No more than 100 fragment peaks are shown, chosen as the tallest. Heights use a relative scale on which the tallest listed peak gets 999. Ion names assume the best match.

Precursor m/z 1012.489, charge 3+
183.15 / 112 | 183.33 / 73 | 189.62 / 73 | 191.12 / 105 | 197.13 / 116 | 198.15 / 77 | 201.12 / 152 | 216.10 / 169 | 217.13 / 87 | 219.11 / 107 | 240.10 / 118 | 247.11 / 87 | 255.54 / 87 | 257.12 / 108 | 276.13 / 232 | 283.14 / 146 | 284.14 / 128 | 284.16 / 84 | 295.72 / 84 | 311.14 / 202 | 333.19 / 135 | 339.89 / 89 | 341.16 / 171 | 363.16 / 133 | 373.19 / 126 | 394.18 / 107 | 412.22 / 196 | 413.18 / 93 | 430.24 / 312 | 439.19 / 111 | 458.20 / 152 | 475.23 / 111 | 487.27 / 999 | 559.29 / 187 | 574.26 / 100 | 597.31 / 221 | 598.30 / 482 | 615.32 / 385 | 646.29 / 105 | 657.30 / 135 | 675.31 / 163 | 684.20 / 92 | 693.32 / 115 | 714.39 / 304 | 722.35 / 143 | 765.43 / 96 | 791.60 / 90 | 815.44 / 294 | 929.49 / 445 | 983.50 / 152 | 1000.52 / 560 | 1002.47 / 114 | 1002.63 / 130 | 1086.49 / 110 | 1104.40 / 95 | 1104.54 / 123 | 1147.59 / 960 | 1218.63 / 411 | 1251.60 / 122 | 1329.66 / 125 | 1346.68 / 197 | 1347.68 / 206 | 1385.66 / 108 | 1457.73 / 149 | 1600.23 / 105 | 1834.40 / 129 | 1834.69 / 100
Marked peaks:
191.12	AF-CO internal
197.13	PV internal
201.12	VT internal
216.10	SQ internal
219.11	AF internal
257.12	QQ internal
276.13	QF internal
283.14	FY-CO internal
284.14	PW internal
284.16	PVS internal
311.14	FY internal
333.19	y2
341.16	GPW internal
363.16	SQF internal
412.22	PVSQ internal
430.24	y3
475.23	FQQA internal
487.27	y4
559.29	PVSQF internal
574.26	b7-H2O
598.30	y5-NH3
615.32	y5
675.31	b8-H2O
693.32	b8
714.39	y6
722.35	PVSQFY internal
815.44	y7
929.49	y8
983.50	y9-NH3
1000.52	y9
1104.54	b12
1147.59	y10
1218.63	y11
1251.60	b13
1329.66	y12-NH3
1346.68	y12
1347.68	y12 M+1
Match: GGFGSSVTPVSQFYFQQAFANTVQGPWK
Reliability: 0.90
Cleavages seen: 14 of 27 | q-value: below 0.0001 | Order taken from the database: G1-T8, P9-Q12, Y14-Q16, W27-K28

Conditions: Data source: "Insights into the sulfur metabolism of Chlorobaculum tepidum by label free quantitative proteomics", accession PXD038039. This sample is of Chlorobaculum tepidum TLS origin. Protease for the digest: trypsin. Acquired with HCD fragmentation.